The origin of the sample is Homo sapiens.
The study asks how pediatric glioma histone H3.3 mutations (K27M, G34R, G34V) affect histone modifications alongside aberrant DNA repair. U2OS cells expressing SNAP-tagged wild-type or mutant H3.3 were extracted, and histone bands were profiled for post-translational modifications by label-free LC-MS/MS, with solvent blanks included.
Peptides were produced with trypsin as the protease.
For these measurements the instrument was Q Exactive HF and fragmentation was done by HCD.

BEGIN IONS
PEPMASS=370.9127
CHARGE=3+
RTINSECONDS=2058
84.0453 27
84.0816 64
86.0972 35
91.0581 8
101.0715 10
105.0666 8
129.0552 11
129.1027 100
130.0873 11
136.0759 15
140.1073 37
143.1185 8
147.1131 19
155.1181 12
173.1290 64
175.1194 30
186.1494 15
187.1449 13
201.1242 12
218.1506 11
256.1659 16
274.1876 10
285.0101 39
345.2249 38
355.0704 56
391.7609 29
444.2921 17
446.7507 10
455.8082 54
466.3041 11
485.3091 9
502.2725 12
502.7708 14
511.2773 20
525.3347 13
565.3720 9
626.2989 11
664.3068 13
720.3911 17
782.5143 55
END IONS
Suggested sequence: TVKPK(+56.03)K(+56.03)VAK
Chance of being right: 85%
Other possibilities: another sequence or form - 15%
Mods: propionylation on K5 and propionylation on K6 | Molecular formula: C52H95N13O13 | Explained intensity: 45% | Source protein: Histone H1.1 (H1-1, Q02539) | Position in protein: 174-182 | Species: Homo sapiens | Precursor neutral mass: 1109.716 Da | Residues whose order the peaks leave open: T1-V2, P4-V7
Assigned peaks: 147.1131 (y1 +K) | 218.1506 (y2 +A) | 782.5143 (y6) | 391.7609 (y6^2) | 455.8082 (y7^2 +K) | 201.1242 (b2 +TV) | 129.1027 (y1-H2O) | 130.0873 (y1-NH3) | 173.1290 (a2) | 466.3041 (internal PK(+56.03)K(+56.03)) | 565.3720 (internal PK(+56.03)K(+56.03)V) | 84.0816 (Imm-K-NH3)